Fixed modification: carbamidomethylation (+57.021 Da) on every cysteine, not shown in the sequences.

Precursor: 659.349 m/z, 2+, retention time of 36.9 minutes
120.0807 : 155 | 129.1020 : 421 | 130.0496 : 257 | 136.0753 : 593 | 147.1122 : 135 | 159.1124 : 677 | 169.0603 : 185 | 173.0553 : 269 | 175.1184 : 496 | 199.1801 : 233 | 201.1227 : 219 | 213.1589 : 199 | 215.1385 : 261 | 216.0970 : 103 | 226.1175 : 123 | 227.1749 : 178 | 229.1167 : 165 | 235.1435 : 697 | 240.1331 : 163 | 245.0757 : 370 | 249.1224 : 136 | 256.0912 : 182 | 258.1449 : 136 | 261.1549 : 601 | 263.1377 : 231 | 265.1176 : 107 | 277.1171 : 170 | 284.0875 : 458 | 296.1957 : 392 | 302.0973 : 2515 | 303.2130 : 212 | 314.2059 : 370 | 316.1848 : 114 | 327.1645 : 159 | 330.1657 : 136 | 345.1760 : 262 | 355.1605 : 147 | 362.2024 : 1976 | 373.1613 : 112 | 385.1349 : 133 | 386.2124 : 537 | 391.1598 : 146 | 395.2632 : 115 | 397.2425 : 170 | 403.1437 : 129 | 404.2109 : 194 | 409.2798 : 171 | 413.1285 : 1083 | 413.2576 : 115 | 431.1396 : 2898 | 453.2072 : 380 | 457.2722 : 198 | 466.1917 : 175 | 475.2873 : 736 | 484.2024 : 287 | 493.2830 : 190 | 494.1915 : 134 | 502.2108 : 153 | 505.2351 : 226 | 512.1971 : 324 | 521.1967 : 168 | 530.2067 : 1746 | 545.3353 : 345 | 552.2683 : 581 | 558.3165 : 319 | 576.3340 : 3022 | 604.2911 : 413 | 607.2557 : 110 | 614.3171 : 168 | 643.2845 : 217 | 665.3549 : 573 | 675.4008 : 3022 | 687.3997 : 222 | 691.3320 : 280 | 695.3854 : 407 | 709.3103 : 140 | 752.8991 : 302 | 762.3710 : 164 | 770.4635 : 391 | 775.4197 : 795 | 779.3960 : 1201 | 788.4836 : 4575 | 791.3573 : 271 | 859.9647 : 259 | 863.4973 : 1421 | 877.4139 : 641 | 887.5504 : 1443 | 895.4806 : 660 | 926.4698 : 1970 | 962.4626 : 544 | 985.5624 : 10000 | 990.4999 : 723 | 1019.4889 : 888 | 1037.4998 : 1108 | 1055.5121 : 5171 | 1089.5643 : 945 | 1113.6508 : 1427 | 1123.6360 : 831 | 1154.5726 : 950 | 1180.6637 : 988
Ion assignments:
y1 +K: 147.1122
y2 +N: 261.1549
y3 +T: 362.2024
y4 +I: 475.2873
y5 +T: 576.3340
y6 +V: 675.4008
y7 +L: 788.4836
y8 +V: 887.5504
b1 +(+42.01)-S: 130.0496
b3 +GD: 302.0973
b4 +E: 431.1396
b5 +V: 530.2067
b6 +L: 643.2845
y1-H2O: 129.1020
y3-NH3: 345.1760
y4-H2O: 457.2722
b2-H2O: 169.0603
b3-H2O: 284.0875
b4-H2O: 413.1285
b5-H2O: 512.1971
a4: 403.1437
a5: 502.2108
int. LVT-H2O: 296.1957
int. LVT: 314.2059
int. TIT: 316.1848
Best candidate: (+42.01)-SGDEVLVTITNK
Match confidence: 0.99
Other possibilities: none
Modified residues: acetylation on the N-terminus
Calculated mass: 1316.6824 Da
Share of listed intensity explained: 38%
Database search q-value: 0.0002
Source protein: 3-hydroxyisobutyryl-CoA hydrolase (PPAR00522_LOCUS14719, A0A7S0YNW8)
Measured neutral mass: 1316.683 Da
Stretches of unproven order: G2-D3

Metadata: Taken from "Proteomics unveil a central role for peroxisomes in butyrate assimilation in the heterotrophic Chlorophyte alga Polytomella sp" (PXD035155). Species of origin: Polytomella sp. SAG 198.80. Sample conditions: strain: SAG 198.80; material: cells; medium: HBP medium with butyrate (1 gC/L); time: exponential growth phase. Protease for the digest: trypsin. Note that the instrument was Q Exactive HF.